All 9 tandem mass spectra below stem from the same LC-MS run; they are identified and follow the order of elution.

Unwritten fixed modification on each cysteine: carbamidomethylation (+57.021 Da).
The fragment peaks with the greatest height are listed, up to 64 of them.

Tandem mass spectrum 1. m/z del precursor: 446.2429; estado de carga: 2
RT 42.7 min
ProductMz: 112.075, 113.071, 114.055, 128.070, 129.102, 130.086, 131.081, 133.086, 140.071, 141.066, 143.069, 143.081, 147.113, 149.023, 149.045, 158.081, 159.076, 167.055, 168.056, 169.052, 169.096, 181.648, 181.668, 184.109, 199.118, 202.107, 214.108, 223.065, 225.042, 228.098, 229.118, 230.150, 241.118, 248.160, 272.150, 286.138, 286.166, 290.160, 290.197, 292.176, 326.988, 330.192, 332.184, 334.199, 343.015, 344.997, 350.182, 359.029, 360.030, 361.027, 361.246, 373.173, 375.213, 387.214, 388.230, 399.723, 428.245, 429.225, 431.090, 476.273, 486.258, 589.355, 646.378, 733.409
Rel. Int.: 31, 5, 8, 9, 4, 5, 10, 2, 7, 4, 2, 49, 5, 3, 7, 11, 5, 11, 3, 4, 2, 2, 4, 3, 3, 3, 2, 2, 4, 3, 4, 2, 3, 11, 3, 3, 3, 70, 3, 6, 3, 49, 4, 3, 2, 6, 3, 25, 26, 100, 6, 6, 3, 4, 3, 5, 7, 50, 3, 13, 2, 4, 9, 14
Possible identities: {"GTSGIDLTK": "90%"}
Chemical formula: C37H66N10O15
Precursor error: +0.4 ppm
Bonds covered: 7 of 8
Identified fragments: {"y7": 733.409, "y4": 476.273, "y2": 248.160, "a2": 131.081, "y6": 646.378, "y3": 361.246, "y1": 147.113, "y1-NH3": 130.086, "b2": 159.076, "y5": 589.355, "b2-H2O": 141.066, "y1-H2O": 129.102, "b3-H2O": 228.098, "y2-H2O": 230.150}

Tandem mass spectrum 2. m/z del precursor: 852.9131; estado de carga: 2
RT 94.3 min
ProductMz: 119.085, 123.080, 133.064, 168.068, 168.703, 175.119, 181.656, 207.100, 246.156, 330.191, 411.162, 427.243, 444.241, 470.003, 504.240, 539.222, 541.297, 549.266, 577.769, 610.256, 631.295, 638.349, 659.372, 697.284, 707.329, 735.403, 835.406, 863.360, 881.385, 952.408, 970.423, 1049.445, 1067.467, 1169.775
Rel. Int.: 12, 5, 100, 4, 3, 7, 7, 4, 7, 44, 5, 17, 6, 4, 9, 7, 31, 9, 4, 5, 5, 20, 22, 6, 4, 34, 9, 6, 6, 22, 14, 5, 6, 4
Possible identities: {"SDAHQASTTAPPPPGLTG": "90%"}
Chemical formula: C72H113N21O27
Precursor error: +0.1 ppm
Bonds covered: 8 of 17
Identified fragments: {"y8": 735.403, "y6": 541.297, "b10-H2O": 952.408, "y7": 638.349, "b10": 970.423, "b5": 539.222, "y5": 444.241, "b9-H2O": 881.385, "b7": 697.284, "b11": 1067.467, "b11-H2O": 1049.445, "b6": 610.256, "b13++": 631.295, "b4": 411.162}

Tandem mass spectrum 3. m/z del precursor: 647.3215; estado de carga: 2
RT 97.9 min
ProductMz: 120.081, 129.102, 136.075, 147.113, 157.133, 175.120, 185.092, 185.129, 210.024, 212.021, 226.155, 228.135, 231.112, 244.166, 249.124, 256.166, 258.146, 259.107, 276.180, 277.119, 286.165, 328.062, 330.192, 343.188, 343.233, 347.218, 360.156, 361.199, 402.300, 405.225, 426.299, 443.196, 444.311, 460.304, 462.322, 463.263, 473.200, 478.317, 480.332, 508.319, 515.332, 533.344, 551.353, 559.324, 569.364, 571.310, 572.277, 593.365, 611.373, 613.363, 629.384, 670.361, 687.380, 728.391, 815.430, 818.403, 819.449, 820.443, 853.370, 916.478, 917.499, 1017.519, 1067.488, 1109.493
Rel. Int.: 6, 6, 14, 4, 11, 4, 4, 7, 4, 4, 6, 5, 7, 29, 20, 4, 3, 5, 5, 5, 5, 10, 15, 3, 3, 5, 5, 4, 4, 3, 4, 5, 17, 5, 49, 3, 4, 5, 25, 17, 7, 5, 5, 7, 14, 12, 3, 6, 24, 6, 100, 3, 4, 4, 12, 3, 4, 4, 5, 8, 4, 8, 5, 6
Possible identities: {"EFTTSDAQAVPK": "99%"}
Chemical formula: C56H88N14O21
Precursor error: +2.8 ppm
Bonds covered: 8 of 11
Identified fragments: {"y2": 244.166, "a2": 249.124, "y8": 815.430, "y10": 1017.519, "y9": 916.478, "y1-H2O": 129.102, "imm F": 120.081, "y6": 613.363, "y2-H2O": 226.155, "b2": 277.119, "b3-H2O": 360.156, "b2-H2O": 259.107, "y1": 147.113, "y7": 728.391, "y3": 343.233}

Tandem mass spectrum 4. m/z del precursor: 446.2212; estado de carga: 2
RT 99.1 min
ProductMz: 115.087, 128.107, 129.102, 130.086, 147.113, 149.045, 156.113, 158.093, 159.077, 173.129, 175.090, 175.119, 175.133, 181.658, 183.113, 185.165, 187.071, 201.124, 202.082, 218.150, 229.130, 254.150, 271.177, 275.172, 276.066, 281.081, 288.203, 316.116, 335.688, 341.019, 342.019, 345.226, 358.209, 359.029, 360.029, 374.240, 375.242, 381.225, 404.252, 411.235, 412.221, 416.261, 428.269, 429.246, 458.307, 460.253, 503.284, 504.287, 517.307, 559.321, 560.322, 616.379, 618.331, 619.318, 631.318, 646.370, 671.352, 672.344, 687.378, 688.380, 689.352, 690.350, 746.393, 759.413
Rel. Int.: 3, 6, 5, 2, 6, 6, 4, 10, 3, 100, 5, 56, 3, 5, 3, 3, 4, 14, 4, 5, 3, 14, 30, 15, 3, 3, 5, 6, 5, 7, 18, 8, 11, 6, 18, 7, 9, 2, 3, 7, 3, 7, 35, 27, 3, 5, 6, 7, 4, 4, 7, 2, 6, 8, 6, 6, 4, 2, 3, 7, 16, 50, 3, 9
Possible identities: {"CDVGTLAR": "90%"}
Chemical formula: C35H62N12O13S
Precursor error: -0.2 ppm
Bonds covered: 3 of 7
Identified fragments: {"y1": 175.119, "y1-NH3": 158.093, "y5": 517.307, "y2-NH3": 229.130, "b2": 276.066, "y6": 616.379}

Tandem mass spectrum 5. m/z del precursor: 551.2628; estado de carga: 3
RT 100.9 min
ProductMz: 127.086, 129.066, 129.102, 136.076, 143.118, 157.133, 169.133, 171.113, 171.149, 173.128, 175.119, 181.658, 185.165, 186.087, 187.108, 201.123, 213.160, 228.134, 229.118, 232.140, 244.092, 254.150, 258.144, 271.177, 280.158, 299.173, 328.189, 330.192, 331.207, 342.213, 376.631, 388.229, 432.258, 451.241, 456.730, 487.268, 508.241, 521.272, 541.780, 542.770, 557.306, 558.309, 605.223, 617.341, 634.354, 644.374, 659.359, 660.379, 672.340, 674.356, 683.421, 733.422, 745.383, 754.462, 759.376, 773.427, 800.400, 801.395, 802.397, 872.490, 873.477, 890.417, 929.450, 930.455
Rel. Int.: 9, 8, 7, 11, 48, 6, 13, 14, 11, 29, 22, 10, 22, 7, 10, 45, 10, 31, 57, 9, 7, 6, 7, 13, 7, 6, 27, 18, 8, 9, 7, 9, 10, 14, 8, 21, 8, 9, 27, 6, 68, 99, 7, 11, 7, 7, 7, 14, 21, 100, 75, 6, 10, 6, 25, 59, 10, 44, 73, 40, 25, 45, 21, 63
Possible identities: {"QEYDSM[Oxidation]QAPVVGGVR": "90%"}
Chemical formula: C69H110N20O25S
Precursor error: -0.4 ppm
Bonds covered: 5 of 14
Identified fragments: {"y7": 683.421, "y1": 175.119, "imm Y": 136.076, "y7++": 342.213, "y4": 388.229, "y3": 331.207, "b5-H2O": 605.223, "y8": 754.462}

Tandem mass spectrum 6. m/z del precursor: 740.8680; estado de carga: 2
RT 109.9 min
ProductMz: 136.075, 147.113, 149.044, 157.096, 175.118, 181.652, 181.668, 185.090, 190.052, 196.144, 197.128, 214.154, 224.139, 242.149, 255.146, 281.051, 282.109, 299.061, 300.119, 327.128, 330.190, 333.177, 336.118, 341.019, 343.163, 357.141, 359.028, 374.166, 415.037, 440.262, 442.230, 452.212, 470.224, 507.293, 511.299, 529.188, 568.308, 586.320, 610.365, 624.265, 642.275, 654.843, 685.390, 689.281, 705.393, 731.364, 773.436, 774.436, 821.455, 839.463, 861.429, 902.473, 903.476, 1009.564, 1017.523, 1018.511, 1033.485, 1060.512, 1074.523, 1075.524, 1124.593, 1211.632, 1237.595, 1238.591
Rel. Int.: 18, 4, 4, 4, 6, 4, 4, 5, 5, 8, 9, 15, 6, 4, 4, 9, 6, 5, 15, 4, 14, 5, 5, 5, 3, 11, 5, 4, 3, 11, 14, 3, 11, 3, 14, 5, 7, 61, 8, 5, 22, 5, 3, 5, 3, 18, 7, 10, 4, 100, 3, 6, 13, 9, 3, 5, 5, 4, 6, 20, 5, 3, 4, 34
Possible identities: {"GDPSDGLPGVPGVGEK": "99%"}
Chemical formula: C63H101N17O24
Precursor error: +0.6 ppm
Bonds covered: 10 of 15
Identified fragments: {"y9": 839.463, "y6": 586.320, "b7": 642.275, "internal DPS": 300.119, "internal PSDGL": 470.224, "b4": 357.141, "y11": 1009.564, "y6-H2O": 568.308, "internal DPS-H2O": 282.109, "y3": 333.177, "b7-H2O": 624.265, "y14++": 654.843, "b6": 529.188, "y12": 1124.593, "y9-H2O": 821.455, "y1": 147.113, "y13": 1211.632, "y7": 685.390, "internal PGVPGV": 507.293, "internal GVGE": 343.163}
Apparently also in the isolation window: QLYGDEYVAPAPR/2 at m/z 739.87, with y1 175.118, b2 242.149, y4 440.262, y5 511.299, y6 610.365, y7 773.436, y8 902.473, y10 1074.523

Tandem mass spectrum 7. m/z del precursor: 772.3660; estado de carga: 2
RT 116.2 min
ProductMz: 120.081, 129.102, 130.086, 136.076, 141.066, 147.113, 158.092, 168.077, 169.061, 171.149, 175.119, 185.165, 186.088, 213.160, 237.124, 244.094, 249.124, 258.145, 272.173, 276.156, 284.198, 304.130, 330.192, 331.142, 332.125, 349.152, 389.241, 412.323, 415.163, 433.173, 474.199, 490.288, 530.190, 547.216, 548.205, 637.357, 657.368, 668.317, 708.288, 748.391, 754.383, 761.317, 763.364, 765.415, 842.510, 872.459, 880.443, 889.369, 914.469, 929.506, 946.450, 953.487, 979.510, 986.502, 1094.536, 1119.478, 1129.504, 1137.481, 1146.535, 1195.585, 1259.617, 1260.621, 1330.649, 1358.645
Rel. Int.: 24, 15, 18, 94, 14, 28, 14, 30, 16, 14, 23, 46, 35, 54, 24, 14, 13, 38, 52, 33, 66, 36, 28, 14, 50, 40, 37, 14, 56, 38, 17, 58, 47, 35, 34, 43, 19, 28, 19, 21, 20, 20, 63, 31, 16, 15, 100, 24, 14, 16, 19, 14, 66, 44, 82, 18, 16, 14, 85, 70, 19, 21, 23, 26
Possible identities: {"QGYTDVDQFTLEK": "99%"}
Chemical formula: C68H102N16O25
Precursor error: -1.8 ppm
Bonds covered: 11 of 12
Identified fragments: {"y7": 880.443, "imm Y": 136.076, "y9": 1094.536, "y10": 1195.585, "y8": 979.510, "prec-H2O++": 763.364, "y4": 490.288, "b3-NH3": 332.125, "y5": 637.357, "b3": 349.152, "b4-NH3": 433.173, "y2-H2O": 258.145, "y3": 389.241, "b5-H2O": 547.216, "b2": 186.088, "b5-NH3": 548.205, "y2": 276.156, "y6": 765.415, "b2-H2O": 168.077, "y1": 147.113, "y11": 1358.645, "imm F": 120.081, "b8-H2O": 889.369, "y6-NH3": 748.391, "b7-H2O": 761.317, "y1-NH3": 130.086, "b2-NH3": 169.061, "y1-H2O": 129.102, "b3-H2O": 331.142, "internal DQ": 244.094, "b10-H2O": 1137.481, "a2": 158.092, "internal FT": 249.124}

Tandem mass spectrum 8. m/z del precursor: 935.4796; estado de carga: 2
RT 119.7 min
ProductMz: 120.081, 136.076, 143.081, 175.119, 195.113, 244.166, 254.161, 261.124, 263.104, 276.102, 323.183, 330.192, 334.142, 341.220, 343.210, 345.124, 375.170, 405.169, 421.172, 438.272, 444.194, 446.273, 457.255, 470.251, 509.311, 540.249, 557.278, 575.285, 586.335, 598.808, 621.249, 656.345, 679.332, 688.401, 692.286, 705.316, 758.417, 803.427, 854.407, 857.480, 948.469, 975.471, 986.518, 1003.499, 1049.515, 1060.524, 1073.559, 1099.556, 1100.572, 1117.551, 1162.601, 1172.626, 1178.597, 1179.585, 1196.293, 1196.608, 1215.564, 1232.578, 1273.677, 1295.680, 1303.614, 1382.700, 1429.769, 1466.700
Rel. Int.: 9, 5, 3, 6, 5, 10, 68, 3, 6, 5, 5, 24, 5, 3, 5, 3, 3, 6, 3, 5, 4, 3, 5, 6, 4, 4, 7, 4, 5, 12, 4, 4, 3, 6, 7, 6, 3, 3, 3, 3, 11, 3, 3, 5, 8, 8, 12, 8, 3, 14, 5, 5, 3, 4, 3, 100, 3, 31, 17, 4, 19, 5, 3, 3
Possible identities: {"LVGAM[Oxidation]SVPPTWEGSVPAR": "90%"}
Chemical formula: C83H132N22O25S
Precursor error: -0.4 ppm
Bonds covered: 8 of 17
Identified fragments: {"y11": 1196.608, "y11++": 598.808, "y10": 1099.556, "b6-H2O": 557.278, "y1": 175.119, "b5-H2O": 470.251, "y6": 586.335, "y13": 1382.700, "internal GAM[Oxidation]": 276.102, "internal M[Oxidation]SV": 334.142, "y3": 343.210, "b6": 575.285, "y12": 1295.680, "y11-NH3": 1179.585, "b7-H2O": 656.345, "internal VGAM[Oxidation]": 375.170, "b4": 341.220, "y11-H2O": 1178.597}
Apparently also in the isolation window: AAFDYADGGAEDELSIAR/2 at m/z 935.93, with b2 143.081, y4 446.273, y6 688.401, y7 803.427, y10 1060.524, y11 1117.551, y12 1232.578, y13 1303.614

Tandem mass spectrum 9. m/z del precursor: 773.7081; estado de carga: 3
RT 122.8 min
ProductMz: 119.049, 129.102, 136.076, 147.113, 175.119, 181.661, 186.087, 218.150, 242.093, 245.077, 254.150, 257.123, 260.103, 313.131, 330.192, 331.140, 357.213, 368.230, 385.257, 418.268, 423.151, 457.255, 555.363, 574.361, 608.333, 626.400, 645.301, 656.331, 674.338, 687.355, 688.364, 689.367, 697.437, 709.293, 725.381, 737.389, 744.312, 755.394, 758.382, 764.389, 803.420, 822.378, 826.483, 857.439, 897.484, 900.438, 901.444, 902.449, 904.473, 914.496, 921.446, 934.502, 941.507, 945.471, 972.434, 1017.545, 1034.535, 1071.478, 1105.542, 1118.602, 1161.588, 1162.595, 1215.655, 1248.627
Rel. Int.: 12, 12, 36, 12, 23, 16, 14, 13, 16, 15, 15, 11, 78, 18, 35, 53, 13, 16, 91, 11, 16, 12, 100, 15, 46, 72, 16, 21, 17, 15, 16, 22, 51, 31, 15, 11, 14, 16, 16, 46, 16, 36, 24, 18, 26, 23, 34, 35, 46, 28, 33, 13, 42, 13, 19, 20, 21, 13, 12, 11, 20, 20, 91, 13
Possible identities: {"ASLNDQDLDVSGYDEAAGIPLR": "99%"}
Chemical formula: C98H155N27O38
Precursor error: -0.1 ppm
Bonds covered: 11 of 21
Identified fragments: {"y5": 555.363, "y3": 385.257, "y6": 626.400, "y7": 697.437, "y9": 941.507, "imm Y": 136.076, "y17-NH3++": 901.444, "y8": 826.483, "y1": 175.119, "y11 isotope": 1162.595, "y11": 1161.588, "b9": 972.434, "y3-NH3": 368.230, "internal SGYD": 423.151, "b3-H2O": 254.150, "b7": 744.312, "y12": 1248.627}

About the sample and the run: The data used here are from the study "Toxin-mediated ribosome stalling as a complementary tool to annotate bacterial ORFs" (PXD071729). Sample organism: Mycobacterium tuberculosis H37Rv. Protein cleavage by trypsin. MS/MS acquired on Orbitrap Eclipse.